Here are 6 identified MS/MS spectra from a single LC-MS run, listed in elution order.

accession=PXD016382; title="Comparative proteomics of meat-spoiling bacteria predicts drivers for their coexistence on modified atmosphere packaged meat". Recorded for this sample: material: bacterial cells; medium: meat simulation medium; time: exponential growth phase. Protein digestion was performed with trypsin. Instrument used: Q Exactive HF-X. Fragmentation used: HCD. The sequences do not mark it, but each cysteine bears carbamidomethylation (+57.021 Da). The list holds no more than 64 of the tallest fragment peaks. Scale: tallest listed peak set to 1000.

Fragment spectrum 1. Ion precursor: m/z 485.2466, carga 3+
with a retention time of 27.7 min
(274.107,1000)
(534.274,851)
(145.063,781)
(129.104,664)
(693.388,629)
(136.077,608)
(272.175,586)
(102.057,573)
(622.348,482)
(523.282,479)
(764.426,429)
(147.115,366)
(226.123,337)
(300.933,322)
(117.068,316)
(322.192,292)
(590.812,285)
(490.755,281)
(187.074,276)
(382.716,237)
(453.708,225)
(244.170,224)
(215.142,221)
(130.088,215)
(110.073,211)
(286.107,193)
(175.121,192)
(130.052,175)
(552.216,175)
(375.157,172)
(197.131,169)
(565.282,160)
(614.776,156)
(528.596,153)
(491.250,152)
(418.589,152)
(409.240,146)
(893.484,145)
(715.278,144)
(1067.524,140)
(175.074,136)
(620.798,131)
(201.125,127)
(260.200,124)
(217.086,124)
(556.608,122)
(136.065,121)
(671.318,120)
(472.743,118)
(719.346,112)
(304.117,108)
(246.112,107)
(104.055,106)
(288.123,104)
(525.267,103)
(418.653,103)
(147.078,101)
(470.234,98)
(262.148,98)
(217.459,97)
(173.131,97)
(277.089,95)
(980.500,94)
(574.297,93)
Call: SGEISSEAAVNHPR
Confidence in the match: near certain
Formula: C59H96N20O23
Calculated mass: 1452.6957 Da
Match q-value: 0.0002
Protein: protein-serine/threonine phosphatase (CKN69_10850, A0A2R8A1A0)
Organism: Carnobacterium divergens
Annotation:
(274.107,1000) "b3"
(534.274,851) "y10^2+"
(145.063,781) "b2"
(129.104,664) "none"
(693.388,629) "y6"
(136.077,608) "none"
(272.175,586) "y2"
(102.057,573) "immonium E"
(622.348,482) "y5"
(523.282,479) "y4"
(764.426,429) "y7"
(147.115,366) "none"
(226.123,337) "none"
(300.933,322) "none"
(117.068,316) "a2"
(322.192,292) "none"
(590.812,285) "y11^2+"
(490.755,281) "y9^2+"
(187.074,276) "int. GE"
(382.716,237) "y7^2+"
(453.708,225) "none"
(244.170,224) "none"
(215.142,221) "none"
(130.088,215) "none"
(110.073,211) "immonium H"
(286.107,193) "int. SSE-H2O"
(175.121,192) "y1"
(130.052,175) "none"
(552.216,175) "none"
(375.157,172) "int. SSEA"
(197.131,169) "none"
(565.282,160) "none"
(614.776,156) "none"
(528.596,153) "none"
(491.250,152) "none"
(418.589,152) "none"
(409.240,146) "y3"
(893.484,145) "none"
(715.278,144) "none"
(1067.524,140) "none"
(175.074,136) "int. SS"
(620.798,131) "none"
(201.125,127) "int. IS"
(260.200,124) "none"
(217.086,124) "int. SE"
(556.608,122) "none"
(136.065,121) "none"
(671.318,120) "none"
(472.743,118) "none"
(719.346,112) "none"
(304.117,108) "int. SSE"
(246.112,107) "a3"
(104.055,106) "none"
(288.123,104) "int. SEA"
(525.267,103) "y10-H2O^2+"
(418.653,103) "none"
(147.078,101) "int. SS-CO"
(470.234,98) "none"
(262.148,98) "none"
(217.459,97) "none"
(173.131,97) "int. IS-CO"
(277.089,95) "none"
(980.500,94) "y9"
(574.297,93) "none"

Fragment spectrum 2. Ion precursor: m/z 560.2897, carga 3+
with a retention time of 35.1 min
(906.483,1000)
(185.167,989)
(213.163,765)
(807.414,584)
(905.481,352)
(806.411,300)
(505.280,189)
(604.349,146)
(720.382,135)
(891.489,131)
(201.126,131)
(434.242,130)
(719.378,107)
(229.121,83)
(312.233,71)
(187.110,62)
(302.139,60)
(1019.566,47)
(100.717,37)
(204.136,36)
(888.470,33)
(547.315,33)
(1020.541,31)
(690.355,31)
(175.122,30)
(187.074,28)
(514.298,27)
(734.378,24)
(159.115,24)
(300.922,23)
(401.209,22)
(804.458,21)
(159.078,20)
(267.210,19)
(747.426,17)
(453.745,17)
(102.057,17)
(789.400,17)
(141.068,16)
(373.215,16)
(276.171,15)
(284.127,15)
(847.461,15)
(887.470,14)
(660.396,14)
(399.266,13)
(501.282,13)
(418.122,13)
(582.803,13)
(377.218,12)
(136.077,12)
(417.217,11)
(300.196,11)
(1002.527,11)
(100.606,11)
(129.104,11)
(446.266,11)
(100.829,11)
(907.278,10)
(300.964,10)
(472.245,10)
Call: GEISQGM(ox)ILSAEKDGK
Confidence in the match: very likely
Formula: C69H119N19O27S
Calculated mass: 1677.8244 Da
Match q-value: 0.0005
Protein: Methionine--tRNA ligase (metG, A0AAW8R6U2)
Organism: Carnobacterium divergens
Annotation:
(906.483,1000) "none"
(185.167,989) "none"
(213.163,765) "none"
(807.414,584) "none"
(905.481,352) "none"
(806.411,300) "none"
(505.280,189) "none"
(604.349,146) "none"
(720.382,135) "none"
(891.489,131) "none"
(201.126,131) "none"
(434.242,130) "none"
(719.378,107) "none"
(229.121,83) "none"
(312.233,71) "none"
(187.110,62) "y2-NH3"
(302.139,60) "y3-NH3"
(1019.566,47) "none"
(100.717,37) "none"
(204.136,36) "y2"
(888.470,33) "none"
(547.315,33) "none"
(1020.541,31) "none"
(690.355,31) "y13^2+"
(175.122,30) "none"
(187.074,28) "b2"
(514.298,27) "none"
(734.378,24) "y7"
(159.115,24) "none"
(300.922,23) "none"
(401.209,22) "none"
(804.458,21) "none"
(159.078,20) "a2"
(267.210,19) "none"
(747.426,17) "none"
(453.745,17) "none"
(102.057,17) "immonium E"
(789.400,17) "none"
(141.068,16) "none"
(373.215,16) "none"
(276.171,15) "none"
(284.127,15) "none"
(847.461,15) "y8"
(887.470,14) "none"
(660.396,14) "none"
(399.266,13) "none"
(501.282,13) "none"
(418.122,13) "none"
(582.803,13) "y11^2+"
(377.218,12) "none"
(136.077,12) "none"
(417.217,11) "none"
(300.196,11) "none"
(1002.527,11) "none"
(100.606,11) "none"
(129.104,11) "y1-H2O"
(446.266,11) "none"
(100.829,11) "none"
(907.278,10) "none"
(300.964,10) "none"
(472.245,10) "none"
Probably mixed in: VIVSDVAGTTR, 2+, precursor 559.32. Ions: y1 175.122, b2 213.163, y2 276.171, b3 312.233, y3 377.218, b4 399.266, y4 434.242, y5 505.280, y6 604.349, y7 719.378, y8 806.411, y9 905.481

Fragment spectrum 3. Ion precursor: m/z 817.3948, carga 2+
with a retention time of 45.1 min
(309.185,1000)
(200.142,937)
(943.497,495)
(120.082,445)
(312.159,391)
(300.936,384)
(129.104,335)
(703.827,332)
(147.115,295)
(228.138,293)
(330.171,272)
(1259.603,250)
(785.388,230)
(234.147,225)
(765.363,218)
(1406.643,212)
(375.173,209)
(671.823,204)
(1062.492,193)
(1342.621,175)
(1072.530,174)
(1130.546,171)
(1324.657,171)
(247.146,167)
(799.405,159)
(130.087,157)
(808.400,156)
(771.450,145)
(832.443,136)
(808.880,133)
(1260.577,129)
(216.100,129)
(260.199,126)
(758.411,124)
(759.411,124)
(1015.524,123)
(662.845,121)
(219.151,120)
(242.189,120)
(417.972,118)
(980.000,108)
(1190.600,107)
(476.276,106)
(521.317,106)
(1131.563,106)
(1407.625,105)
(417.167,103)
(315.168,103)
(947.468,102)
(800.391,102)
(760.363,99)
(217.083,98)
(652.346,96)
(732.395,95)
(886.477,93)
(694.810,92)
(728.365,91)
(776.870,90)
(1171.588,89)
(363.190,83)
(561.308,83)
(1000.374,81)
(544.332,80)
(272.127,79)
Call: NIM(ox)EDEDHLNFLK
Confidence in the match: near certain
Formula: C70H108N18O25S
Calculated mass: 1632.7454 Da
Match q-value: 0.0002
Protein: NrdH-redoxin (CKN69_03925, A0A2R7ZU28)
Organism: Carnobacterium divergens
Annotation:
(309.185,1000) "none"
(200.142,937) "a2"
(943.497,495) "none"
(120.082,445) "immonium F"
(312.159,391) "none"
(300.936,384) "none"
(129.104,335) "y1-H2O"
(703.827,332) "y11^2+"
(147.115,295) "y1"
(228.138,293) "b2"
(330.171,272) "none"
(1259.603,250) "y10"
(785.388,230) "p-CH4SO^2+"
(234.147,225) "none"
(765.363,218) "none"
(1406.643,212) "y11"
(375.173,209) "b3"
(671.823,204) "y11-CH4SO^2+"
(1062.492,193) "none"
(1342.621,175) "none"
(1072.530,174) "none"
(1130.546,171) "y9"
(1324.657,171) "none"
(247.146,167) "none"
(799.405,159) "none"
(130.087,157) "y1-NH3"
(808.400,156) "none"
(771.450,145) "y6"
(832.443,136) "none"
(808.880,133) "p-NH3^2+"
(1260.577,129) "none"
(216.100,129) "none"
(260.199,126) "y2"
(758.411,124) "none"
(759.411,124) "none"
(1015.524,123) "y8"
(662.845,121) "none"
(219.151,120) "none"
(242.189,120) "y2-H2O"
(417.972,118) "none"
(980.000,108) "none"
(1190.600,107) "none"
(476.276,106) "none"
(521.317,106) "y4"
(1131.563,106) "none"
(1407.625,105) "none"
(417.167,103) "none"
(315.168,103) "none"
(947.468,102) "none"
(800.391,102) "none"
(760.363,99) "y12^2+"
(217.083,98) "none"
(652.346,96) "none"
(732.395,95) "none"
(886.477,93) "y7"
(694.810,92) "y11-H2O^2+"
(728.365,91) "y12-CH4SO^2+"
(776.870,90) "none"
(1171.588,89) "none"
(363.190,83) "none"
(561.308,83) "none"
(1000.374,81) "b8"
(544.332,80) "none"
(272.127,79) "none"

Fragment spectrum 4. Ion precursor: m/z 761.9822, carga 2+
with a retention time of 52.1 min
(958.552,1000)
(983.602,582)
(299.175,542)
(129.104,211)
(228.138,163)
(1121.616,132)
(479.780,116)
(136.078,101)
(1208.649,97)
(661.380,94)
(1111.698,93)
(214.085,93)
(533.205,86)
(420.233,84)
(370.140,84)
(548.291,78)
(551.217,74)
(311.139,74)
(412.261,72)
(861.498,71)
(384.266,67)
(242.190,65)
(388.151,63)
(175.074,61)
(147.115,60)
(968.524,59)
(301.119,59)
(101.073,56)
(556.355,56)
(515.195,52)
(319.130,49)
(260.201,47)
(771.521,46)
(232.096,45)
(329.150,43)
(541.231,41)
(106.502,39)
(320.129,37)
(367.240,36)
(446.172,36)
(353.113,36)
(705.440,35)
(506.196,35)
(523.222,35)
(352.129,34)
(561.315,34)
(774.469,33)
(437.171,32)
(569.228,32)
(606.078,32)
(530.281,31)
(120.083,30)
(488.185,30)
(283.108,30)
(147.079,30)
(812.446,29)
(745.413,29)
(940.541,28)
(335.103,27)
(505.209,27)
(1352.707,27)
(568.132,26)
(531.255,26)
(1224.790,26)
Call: INALKPDLIIISGR
Confidence in the match: very likely
Formula: C69H123N19O19
Calculated mass: 1521.9243 Da
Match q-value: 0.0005
Annotation:
(958.552,1000) "none"
(983.602,582) "y9"
(299.175,542) "b3"
(129.104,211) "none"
(228.138,163) "b2"
(1121.616,132) "none"
(479.780,116) "none"
(136.078,101) "none"
(1208.649,97) "none"
(661.380,94) "none"
(1111.698,93) "y10"
(214.085,93) "none"
(533.205,86) "none"
(420.233,84) "none"
(370.140,84) "none"
(548.291,78) "none"
(551.217,74) "none"
(311.139,74) "none"
(412.261,72) "b4"
(861.498,71) "none"
(384.266,67) "a4"
(242.190,65) "none"
(388.151,63) "none"
(175.074,61) "none"
(147.115,60) "none"
(968.524,59) "none"
(301.119,59) "none"
(101.073,56) "none"
(556.355,56) "y10^2+"
(515.195,52) "none"
(319.130,49) "none"
(260.201,47) "none"
(771.521,46) "y7"
(232.096,45) "none"
(329.150,43) "none"
(541.231,41) "none"
(106.502,39) "none"
(320.129,37) "none"
(367.240,36) "none"
(446.172,36) "none"
(353.113,36) "none"
(705.440,35) "y13^2+"
(506.196,35) "none"
(523.222,35) "none"
(352.129,34) "none"
(561.315,34) "none"
(774.469,33) "none"
(437.171,32) "none"
(569.228,32) "none"
(606.078,32) "none"
(530.281,31) "none"
(120.083,30) "none"
(488.185,30) "none"
(283.108,30) "none"
(147.079,30) "none"
(812.446,29) "none"
(745.413,29) "none"
(940.541,28) "none"
(335.103,27) "none"
(505.209,27) "none"
(1352.707,27) "none"
(568.132,26) "none"
(531.255,26) "none"
(1224.790,26) "y11"

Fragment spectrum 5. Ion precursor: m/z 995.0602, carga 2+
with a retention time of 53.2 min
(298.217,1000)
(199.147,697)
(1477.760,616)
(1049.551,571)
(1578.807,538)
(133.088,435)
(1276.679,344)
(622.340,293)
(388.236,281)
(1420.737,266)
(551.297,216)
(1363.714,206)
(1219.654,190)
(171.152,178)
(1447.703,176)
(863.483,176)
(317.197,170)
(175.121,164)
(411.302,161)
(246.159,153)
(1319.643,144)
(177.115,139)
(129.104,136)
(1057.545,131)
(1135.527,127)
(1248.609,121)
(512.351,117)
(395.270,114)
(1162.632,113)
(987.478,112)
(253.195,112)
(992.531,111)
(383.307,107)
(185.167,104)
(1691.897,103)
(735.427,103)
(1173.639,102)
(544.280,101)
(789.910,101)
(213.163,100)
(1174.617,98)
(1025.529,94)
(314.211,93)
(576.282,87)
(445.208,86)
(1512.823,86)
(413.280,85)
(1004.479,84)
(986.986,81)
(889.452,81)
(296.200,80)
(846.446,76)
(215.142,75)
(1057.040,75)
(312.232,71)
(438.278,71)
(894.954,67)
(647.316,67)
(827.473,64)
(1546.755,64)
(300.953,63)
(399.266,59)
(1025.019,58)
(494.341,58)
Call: VVVITGGSGGLGEQIAYAAAR
Confidence in the match: near certain
Formula: C87H145N25O28
Calculated mass: 1988.0691 Da
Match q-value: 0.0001
Protein: Short-chain dehydrogenase (CKN69_07555, A0A2R7ZZL5)
Organism: Carnobacterium divergens
Annotation:
(298.217,1000) "b3"
(199.147,697) "b2"
(1477.760,616) "y16"
(1049.551,571) "y10"
(1578.807,538) "y17"
(133.088,435) "none"
(1276.679,344) "y13"
(622.340,293) "y6"
(388.236,281) "y4"
(1420.737,266) "y15"
(551.297,216) "y5"
(1363.714,206) "y14"
(1219.654,190) "y12"
(171.152,178) "a2"
(1447.703,176) "none"
(863.483,176) "y8"
(317.197,170) "y3"
(175.121,164) "y1"
(411.302,161) "b4"
(246.159,153) "y2"
(1319.643,144) "none"
(177.115,139) "none"
(129.104,136) "none"
(1057.545,131) "none"
(1135.527,127) "none"
(1248.609,121) "none"
(512.351,117) "b5"
(395.270,114) "none"
(1162.632,113) "y11"
(987.478,112) "none"
(253.195,112) "none"
(992.531,111) "y9"
(383.307,107) "a4"
(185.167,104) "int. VI-CO"
(1691.897,103) "y18"
(735.427,103) "y7"
(1173.639,102) "none"
(544.280,101) "none"
(789.910,101) "y17^2+"
(213.163,100) "int. VI"
(1174.617,98) "none"
(1025.529,94) "none"
(314.211,93) "int. VIT"
(576.282,87) "none"
(445.208,86) "none"
(1512.823,86) "none"
(413.280,85) "int. VVIT"
(1004.479,84) "none"
(986.986,81) "none"
(889.452,81) "none"
(296.200,80) "int. VIT-H2O"
(846.446,76) "y18^2+"
(215.142,75) "int. IT"
(1057.040,75) "none"
(312.232,71) "int. VVI"
(438.278,71) "none"
(894.954,67) "none"
(647.316,67) "none"
(827.473,64) "b10"
(1546.755,64) "none"
(300.953,63) "none"
(399.266,59) "none"
(1025.019,58) "none"
(494.341,58) "b5-H2O"
Probably mixed in: SDKNVQALMDELAGTENR, 2+, precursor 996.00. Ions: b4 445.208, b5 544.280, y5 576.282, y6 647.316, y8 889.452, y9 1004.479, y10 1135.527, y11 1248.609, y12 1319.643, y13 1447.703

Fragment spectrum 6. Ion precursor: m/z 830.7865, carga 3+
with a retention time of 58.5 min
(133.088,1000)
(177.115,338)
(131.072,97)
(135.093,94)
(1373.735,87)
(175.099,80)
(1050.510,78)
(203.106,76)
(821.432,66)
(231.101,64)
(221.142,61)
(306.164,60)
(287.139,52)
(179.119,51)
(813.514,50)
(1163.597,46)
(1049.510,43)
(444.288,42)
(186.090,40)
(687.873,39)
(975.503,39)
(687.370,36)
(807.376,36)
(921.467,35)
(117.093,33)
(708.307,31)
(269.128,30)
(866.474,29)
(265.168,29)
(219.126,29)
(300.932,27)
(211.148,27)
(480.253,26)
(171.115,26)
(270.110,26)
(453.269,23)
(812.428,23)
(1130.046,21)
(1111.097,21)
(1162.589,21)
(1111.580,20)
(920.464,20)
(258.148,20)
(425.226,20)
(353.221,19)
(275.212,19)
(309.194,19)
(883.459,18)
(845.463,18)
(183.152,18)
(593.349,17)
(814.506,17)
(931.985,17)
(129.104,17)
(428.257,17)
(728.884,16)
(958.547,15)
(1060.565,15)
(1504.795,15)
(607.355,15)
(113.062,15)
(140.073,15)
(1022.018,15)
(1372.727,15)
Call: IGVTGLSMGGITTCALLTHYPSIK
Confidence in the match: very likely
Formula: C110H184N28O33S2
Calculated mass: 2489.3022 Da
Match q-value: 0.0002
Protein: Hydrolase (CKN69_10675, A0A5F0MCD3)
Organism: Carnobacterium divergens
Annotation:
(133.088,1000) "none"
(177.115,338) "none"
(131.072,97) "none"
(135.093,94) "none"
(1373.735,87) "none"
(175.099,80) "none"
(1050.510,78) "none"
(203.106,76) "none"
(821.432,66) "none"
(231.101,64) "none"
(221.142,61) "none"
(306.164,60) "none"
(287.139,52) "none"
(179.119,51) "none"
(813.514,50) "none"
(1163.597,46) "none"
(1049.510,43) "none"
(444.288,42) "y4"
(186.090,40) "none"
(687.873,39) "none"
(975.503,39) "y18^2+"
(687.370,36) "none"
(807.376,36) "none"
(921.467,35) "none"
(117.093,33) "none"
(708.307,31) "none"
(269.128,30) "none"
(866.474,29) "y16^2+"
(265.168,29) "none"
(219.126,29) "none"
(300.932,27) "none"
(211.148,27) "none"
(480.253,26) "none"
(171.115,26) "b2"
(270.110,26) "none"
(453.269,23) "none"
(812.428,23) "none"
(1130.046,21) "none"
(1111.097,21) "y21^2+"
(1162.589,21) "none"
(1111.580,20) "none"
(920.464,20) "none"
(258.148,20) "none"
(425.226,20) "none"
(353.221,19) "b4-H2O"
(275.212,19) "none"
(309.194,19) "none"
(883.459,18) "none"
(845.463,18) "y7"
(183.152,18) "none"
(593.349,17) "none"
(814.506,17) "none"
(931.985,17) "y17^2+"
(129.104,17) "y1-H2O"
(428.257,17) "b5"
(728.884,16) "none"
(958.547,15) "y8"
(1060.565,15) "y20^2+"
(1504.795,15) "y13"
(607.355,15) "y5"
(113.062,15) "none"
(140.073,15) "none"
(1022.018,15) "none"
(1372.727,15) "none"